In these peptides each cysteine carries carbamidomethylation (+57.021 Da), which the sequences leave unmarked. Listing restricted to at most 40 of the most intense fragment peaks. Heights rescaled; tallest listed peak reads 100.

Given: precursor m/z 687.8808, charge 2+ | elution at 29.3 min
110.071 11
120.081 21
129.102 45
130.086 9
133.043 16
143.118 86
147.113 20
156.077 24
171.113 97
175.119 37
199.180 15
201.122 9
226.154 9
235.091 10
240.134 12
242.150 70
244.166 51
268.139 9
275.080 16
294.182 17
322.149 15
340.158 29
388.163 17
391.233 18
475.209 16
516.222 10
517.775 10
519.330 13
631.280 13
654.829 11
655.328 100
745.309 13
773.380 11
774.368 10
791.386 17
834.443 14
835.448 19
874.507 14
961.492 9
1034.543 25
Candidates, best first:
1. AVAVCNLQKFPK | 0.99
Modifications: only the fixed ones
Elemental formula: C62H103N17O16S
Theoretical neutral mass: 1373.7489 Da
Mass error: -1.4 ppm
Share of listed intensity explained: 57%
Cleavages seen: 8 of 11
Neutral mass: 1373.747 Da
Stretches of unproven order: A1-V2, N6-Q8
Assignments: imm. F (120.081), y1-H2O (129.102), y1-NH3 (130.086), imm. C(cam) (133.043), a2 (143.118), y1 (147.113), b2 (171.113), y2-H2O (226.154), b3 (242.150), y2 (244.166), CN internal (275.080), CNL internal (388.163), y3 (391.233), CNLQ internal (516.222), y8^2+ (517.775), y4 (519.330), y7 (874.507), y8 (1034.543)

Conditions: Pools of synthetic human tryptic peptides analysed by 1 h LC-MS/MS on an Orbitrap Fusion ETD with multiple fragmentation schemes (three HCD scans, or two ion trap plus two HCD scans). How were the ions fragmented? By HCD. The peptides are synthetic standards.